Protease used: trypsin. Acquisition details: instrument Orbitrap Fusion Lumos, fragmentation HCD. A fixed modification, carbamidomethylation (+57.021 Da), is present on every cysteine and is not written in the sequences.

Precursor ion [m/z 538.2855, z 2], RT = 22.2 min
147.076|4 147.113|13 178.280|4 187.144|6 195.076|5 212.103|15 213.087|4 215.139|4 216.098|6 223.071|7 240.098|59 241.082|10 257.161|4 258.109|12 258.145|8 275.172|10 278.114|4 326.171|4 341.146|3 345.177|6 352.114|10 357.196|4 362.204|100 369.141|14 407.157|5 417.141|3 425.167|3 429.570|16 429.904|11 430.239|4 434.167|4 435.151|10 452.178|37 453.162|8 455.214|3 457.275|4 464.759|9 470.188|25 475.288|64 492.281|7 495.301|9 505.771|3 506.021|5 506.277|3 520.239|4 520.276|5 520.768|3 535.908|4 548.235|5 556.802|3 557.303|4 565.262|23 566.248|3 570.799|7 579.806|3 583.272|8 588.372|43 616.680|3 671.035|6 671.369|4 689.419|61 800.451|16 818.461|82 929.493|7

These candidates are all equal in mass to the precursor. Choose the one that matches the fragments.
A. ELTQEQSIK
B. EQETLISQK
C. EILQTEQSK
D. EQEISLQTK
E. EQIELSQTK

B. Tally of matched b and y ions: 2 for A, 8 for B, 2 for C, 4 for D and 3 for E.

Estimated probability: 99%
Explained peaks:
147.113	y1
275.172	y2
362.204	y3
475.288	y4
588.372	y5
689.419	y6
818.461	y7
258.109	b2
257.161	y2-H2O
258.145	y2-NH3
345.177	y3-NH3
457.275	y4-H2O
800.451	y7-H2O
929.493	y8-NH3
464.759	y8-H2O 2+
240.098	b2-H2O
241.082	b2-NH3
369.141	b3-H2O
470.188	b4-H2O
583.272	b5-H2O
187.144	int. TL-CO
215.139	int. TL
216.098	int. SQ